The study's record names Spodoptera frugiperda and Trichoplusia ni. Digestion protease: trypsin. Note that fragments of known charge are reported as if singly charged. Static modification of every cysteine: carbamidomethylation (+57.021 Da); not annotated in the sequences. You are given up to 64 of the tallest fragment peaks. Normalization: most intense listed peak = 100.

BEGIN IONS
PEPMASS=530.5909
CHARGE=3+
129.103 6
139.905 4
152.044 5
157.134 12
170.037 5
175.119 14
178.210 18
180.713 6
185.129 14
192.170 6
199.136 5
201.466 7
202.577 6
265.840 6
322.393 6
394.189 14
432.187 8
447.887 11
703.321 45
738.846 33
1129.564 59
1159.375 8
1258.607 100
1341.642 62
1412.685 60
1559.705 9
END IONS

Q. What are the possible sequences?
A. {"LAM[Oxidation]ETLQPEDRDR": "99%"}

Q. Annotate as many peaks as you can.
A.
1258.607 → y(10)
1341.642 → y(11)-CH4SO
1412.685 → y(12)-CH4SO
1129.564 → y(9)
703.321 → y(11)++
738.846 → y(12)++
185.129 → b(2)
394.189 → y(6)++
175.119 → y(1)
157.134 → a(2)

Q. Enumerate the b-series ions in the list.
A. b2.

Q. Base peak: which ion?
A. m/z 1258.607 is due to y(10), that is, the last 10 residues (ETLQPEDRDR), charge 1+.

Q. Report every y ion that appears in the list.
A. y1, y6, y9, y10, y11 and y12.